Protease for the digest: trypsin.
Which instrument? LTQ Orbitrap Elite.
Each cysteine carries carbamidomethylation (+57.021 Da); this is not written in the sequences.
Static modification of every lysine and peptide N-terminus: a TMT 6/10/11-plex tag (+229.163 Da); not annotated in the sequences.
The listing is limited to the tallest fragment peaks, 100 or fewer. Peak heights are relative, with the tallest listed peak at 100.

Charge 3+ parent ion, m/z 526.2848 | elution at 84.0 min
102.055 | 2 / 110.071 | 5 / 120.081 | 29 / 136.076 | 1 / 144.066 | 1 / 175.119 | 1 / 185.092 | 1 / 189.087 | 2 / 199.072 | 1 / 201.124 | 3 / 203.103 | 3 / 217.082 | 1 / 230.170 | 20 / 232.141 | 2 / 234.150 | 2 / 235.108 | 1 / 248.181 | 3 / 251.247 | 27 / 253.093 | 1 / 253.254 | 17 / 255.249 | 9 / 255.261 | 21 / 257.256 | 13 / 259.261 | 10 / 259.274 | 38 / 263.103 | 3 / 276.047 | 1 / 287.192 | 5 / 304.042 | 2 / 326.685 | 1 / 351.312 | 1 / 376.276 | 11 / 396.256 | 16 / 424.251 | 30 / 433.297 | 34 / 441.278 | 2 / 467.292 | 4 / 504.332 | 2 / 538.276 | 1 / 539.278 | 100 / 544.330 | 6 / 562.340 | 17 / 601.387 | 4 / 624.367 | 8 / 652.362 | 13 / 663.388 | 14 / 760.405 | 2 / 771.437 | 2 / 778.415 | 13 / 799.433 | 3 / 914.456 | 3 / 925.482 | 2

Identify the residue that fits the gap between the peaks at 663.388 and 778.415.
The difference is 115.027, which corresponds to aspartate (D), residue mass 115.027.

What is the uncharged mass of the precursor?
Using (m/z − 1.00728) × 3, the mass is 1575.833 Da.

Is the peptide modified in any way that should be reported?
Negative.

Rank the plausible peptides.
GHDLFDTEGK - 99%

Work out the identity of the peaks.
102.055 [immonium E], 110.071 [immonium H], 120.081 [immonium F], 189.087 [internal DT-CO], 199.072 [internal DT-H2O], 217.082 [internal DT], 230.170 [whole tag], 235.108 [internal FD-CO], 253.093 [internal HD], 263.103 [internal FD], 287.192 [b1], 326.685 [b4++], 376.276 [y1], 396.256 [a2], 424.251 [b2], 433.297 [y2], 539.278 [b3], 544.330 [y3-H2O], 562.340 [y3], 624.367 [a4], 652.362 [b4], 663.388 [y4], 760.405 [y5-H2O], 771.437 [a5], 778.415 [y5], 799.433 [b5], 914.456 [b6], 925.482 [y6]

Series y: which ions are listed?
y1, y2, y3, y4, y5 and y6.

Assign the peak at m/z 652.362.
The peak at m/z 652.362 is the ion b4, which here means the first 4 residues (GHDL), charge 1+.

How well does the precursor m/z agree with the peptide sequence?
The theoretical m/z is 526.2839, which gives an error of +1.7 ppm.

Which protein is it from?
NAD(P)H oxidase (H2O2-forming) (MGAL_10B003361, A0A8B6EV54), residues 122 to 131.